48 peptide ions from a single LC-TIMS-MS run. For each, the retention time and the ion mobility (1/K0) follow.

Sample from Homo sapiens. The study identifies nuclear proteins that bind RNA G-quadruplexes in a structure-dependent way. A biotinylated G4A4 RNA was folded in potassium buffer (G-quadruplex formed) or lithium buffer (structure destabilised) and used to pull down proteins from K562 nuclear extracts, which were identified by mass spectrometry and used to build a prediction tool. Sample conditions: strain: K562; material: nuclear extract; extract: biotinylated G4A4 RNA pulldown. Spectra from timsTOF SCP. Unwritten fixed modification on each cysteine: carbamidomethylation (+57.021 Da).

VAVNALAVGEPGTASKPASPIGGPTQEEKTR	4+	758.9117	20.4	1.030
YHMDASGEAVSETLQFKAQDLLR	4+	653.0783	32.6	0.915
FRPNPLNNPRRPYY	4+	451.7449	17.8	0.812
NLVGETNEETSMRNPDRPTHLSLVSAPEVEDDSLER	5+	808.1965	25.6	1.020
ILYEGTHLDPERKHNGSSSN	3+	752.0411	13.8	0.921
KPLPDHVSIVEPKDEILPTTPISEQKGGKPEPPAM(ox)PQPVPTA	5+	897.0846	24.1	1.073
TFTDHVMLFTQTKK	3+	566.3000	24.0	0.836
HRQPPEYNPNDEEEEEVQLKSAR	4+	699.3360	16.1	0.933
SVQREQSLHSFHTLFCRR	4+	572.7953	18.3	0.819
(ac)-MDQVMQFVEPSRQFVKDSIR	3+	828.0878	41.9	0.999
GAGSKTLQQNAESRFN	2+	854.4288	15.5	1.050
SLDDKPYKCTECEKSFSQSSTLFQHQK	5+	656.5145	18.9	0.925
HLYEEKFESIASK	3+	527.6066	18.3	0.823
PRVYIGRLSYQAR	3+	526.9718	18.6	0.839
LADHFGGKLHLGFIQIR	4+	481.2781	28.8	0.835
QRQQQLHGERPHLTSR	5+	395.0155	7.9	0.695
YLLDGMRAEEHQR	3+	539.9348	18.6	0.815
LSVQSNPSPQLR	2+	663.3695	17.1	0.936
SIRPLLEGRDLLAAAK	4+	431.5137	27.0	0.798
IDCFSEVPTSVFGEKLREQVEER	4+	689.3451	32.9	0.906
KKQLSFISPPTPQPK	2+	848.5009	17.8	1.058
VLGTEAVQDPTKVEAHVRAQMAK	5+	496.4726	22.7	0.814
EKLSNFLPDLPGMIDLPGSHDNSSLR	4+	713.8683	39.6	0.977
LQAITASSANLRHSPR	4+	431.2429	14.5	0.754
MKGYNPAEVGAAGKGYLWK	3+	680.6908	24.2	0.945
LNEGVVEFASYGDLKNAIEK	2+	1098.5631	32.7	1.290
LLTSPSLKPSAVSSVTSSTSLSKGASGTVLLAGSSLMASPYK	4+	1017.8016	34.4	1.235
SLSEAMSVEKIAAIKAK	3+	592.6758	23.6	0.885
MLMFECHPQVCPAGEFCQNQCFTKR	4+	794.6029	27.8	1.051
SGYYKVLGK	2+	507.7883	15.7	0.854
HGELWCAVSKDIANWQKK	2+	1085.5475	31.3	1.251
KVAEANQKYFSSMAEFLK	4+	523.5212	29.8	0.804
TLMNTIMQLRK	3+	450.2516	30.1	0.721
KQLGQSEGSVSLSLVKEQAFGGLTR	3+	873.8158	28.7	1.121
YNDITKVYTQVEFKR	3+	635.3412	24.1	0.908
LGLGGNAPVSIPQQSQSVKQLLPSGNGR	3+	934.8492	29.6	1.091
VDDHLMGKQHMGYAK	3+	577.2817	12.9	0.894
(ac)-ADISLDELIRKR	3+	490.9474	32.0	0.753
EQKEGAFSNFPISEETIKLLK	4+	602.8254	34.1	0.899
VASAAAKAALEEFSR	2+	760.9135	25.3	1.075
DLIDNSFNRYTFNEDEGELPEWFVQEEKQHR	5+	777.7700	38.0	0.913
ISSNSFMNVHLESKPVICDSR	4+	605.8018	25.0	0.904
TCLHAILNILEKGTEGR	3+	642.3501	34.7	0.898
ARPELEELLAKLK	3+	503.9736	32.9	0.814
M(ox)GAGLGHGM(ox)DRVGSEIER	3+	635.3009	13.2	0.882
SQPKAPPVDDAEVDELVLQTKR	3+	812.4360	26.2	1.034
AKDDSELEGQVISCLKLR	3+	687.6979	29.3	0.969
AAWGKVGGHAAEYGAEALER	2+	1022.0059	22.2	1.170